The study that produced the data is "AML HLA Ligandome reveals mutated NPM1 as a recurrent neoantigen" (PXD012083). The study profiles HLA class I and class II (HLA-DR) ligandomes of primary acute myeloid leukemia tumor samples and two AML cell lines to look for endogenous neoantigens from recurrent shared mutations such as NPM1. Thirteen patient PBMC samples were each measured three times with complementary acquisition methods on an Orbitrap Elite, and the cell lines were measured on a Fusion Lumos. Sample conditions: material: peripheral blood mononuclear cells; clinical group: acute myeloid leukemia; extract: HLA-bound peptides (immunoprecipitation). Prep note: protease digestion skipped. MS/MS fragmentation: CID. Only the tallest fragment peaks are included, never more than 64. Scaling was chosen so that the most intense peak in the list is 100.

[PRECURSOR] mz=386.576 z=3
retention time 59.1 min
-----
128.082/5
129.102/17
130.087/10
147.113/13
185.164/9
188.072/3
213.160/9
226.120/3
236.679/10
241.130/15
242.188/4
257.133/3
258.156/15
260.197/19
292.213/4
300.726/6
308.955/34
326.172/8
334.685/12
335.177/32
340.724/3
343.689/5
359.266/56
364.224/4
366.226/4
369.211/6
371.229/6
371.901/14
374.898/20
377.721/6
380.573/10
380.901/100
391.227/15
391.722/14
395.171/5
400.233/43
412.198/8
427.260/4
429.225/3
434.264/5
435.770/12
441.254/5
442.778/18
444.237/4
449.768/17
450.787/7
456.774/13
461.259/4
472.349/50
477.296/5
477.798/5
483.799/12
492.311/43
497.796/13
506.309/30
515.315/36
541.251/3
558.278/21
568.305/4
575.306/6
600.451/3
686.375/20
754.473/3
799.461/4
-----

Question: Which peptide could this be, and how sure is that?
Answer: {"TRWNKIVLK": "99%"}

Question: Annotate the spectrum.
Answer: y1-H2O = 129.102, y1-NH3 = 130.087, y1 = 147.113, IV-CO internal = 185.164, IV internal = 213.160, y4^2 = 236.679, b2-NH3 = 241.130, y2-H2O = 242.188, b2 = 258.156, y2 = 260.197, y5-NH3^2 = 292.213, y5^2 = 300.726, b5-H2O^2 = 334.685, b5-NH3^2 = 335.177, b5^2 = 343.689, y3 = 359.266, p-H2O^3 = 380.573, p-NH3^3 = 380.901, b6-H2O^2 = 391.227, b6-NH3^2 = 391.722, b6^2 = 400.233, WNK internal = 429.225, b7-NH3^2 = 441.254, b3 = 444.237, b7^2 = 449.768, y7^2 = 450.787, y4 = 472.349, b8-NH3^2 = 497.796, b8^2 = 506.309, b4-NH3 = 541.251, b4 = 558.278, y5 = 600.451, b5 = 686.375, b6 = 799.461

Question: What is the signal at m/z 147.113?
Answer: The peak at m/z 147.113 belongs to y1, i.e. the last residue (K), charge 1+.